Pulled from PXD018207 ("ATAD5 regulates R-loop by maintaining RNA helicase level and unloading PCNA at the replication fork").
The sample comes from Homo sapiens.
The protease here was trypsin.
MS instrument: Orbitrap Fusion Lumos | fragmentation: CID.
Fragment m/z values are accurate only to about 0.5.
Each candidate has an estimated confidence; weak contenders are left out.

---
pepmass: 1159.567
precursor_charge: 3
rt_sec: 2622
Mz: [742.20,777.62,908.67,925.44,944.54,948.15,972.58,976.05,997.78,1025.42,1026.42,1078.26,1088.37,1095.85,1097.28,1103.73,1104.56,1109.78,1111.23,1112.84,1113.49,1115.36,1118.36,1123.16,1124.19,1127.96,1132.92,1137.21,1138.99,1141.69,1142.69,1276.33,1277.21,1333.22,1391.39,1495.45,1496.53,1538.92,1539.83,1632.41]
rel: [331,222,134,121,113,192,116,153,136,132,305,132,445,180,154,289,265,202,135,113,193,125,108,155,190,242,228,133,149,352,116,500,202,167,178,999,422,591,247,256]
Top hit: NVSVSPIDIGC(+57.02)QPGAEANIAPM(+15.99)C(+57.02)LLANVAHANR selected as M+1
Est. probability: 0.50
Competing matches: NVSVSPIDIGC(+57.02)Q(+0.98)PGAEANIAPM(+15.99)C(+57.02)LLANVAHANR - 0.30; something else - 0.20
Precursor neutral mass: 3475.679 Da (M+1 peak)
Interpreted peaks for the first candidate:
y13^2 742.20
y14^2 777.62
y21^2 1103.73
y24^2 1276.33
y28^2 1495.45
y29^2 1538.92
y31^3 1088.37
b9 925.44
b20^2 997.78
y19^2 or y29^3 1026.42